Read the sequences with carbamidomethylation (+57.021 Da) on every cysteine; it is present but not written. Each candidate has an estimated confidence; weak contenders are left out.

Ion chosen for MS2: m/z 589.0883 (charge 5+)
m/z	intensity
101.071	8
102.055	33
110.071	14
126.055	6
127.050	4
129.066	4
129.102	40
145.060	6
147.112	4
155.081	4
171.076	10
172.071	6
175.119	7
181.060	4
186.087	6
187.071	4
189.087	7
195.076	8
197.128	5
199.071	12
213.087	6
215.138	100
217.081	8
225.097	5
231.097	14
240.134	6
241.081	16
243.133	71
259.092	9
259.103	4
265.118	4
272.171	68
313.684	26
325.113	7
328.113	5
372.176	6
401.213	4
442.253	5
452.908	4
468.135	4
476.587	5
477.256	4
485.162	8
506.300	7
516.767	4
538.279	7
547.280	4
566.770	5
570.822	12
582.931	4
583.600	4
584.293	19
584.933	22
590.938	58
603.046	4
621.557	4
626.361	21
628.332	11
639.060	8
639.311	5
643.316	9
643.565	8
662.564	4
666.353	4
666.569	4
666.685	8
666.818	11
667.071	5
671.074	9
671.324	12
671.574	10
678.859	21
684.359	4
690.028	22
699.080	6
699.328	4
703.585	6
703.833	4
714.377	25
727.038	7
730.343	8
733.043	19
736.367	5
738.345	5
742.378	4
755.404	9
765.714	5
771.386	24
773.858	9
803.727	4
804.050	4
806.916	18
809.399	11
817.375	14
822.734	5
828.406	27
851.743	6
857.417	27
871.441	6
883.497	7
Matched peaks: 175.12 y1+, 272.17 y2+, 401.21 y3+, 626.36 y5+, 313.68 y5++, 755.40 y6+, 883.50 y7+, 442.25 y7++, 506.30 y8++, 570.82 y9++, 628.33 y10++, 678.86 y11++, 452.91 y11+++, 714.38 y12++, 476.59 y12+++, 806.92 y14++, 538.28 y14+++, 871.44 y15++, 666.35 y17+++, 690.03 y18+++, 733.04 y19+++, 771.39 y20+++, 809.40 y21+++, 828.41 y22+++, 857.42 y23+++, 243.13 b2+, 372.18 b3+, 215.14 a2+, 127.05 internal SG-H2O, 145.06 internal SG, 172.07 internal GN, 186.09 internal GQ, 187.07 internal EG, 189.09 internal ES-CO, 199.07 internal ES-H2O, 217.08 internal ES, 231.10 internal EE-CO, 241.08 internal EE-H2O, 259.09 internal EE, 259.10 internal SGN, 101.07 immonium Q, 102.06 immonium E, 666.69 y17+++ isotope
Best hit: IEESGNDEARVEGQATDEKKEPKEPR
Reliability: high, 99%
Runners-up: n/a
Mods: none
Calculated mass: 2940.4061 Da
Precursor error: -0.3 ppm
Intensity explained: 61%
Bond coverage: 21 of 25
Source protein: SWI/SNF complex subunit SMARCC2 (SMARCC2, Q8TAQ2)
Protein positions: 751-776
Protein's organism: Homo sapiens
Precursor neutral mass: 2940.405 Da
Residues the ladder does not order: I1-E2, R10-V11, G13-Q14, P22-K23

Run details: The biological material was derived from Homo sapiens. Sample conditions: method: strong cation exchange fractionation; extract: strong cation exchange peptide fraction; fraction: SCX fraction 5. The peptides result from digestion with trypsin. Ions fragmented via HCD.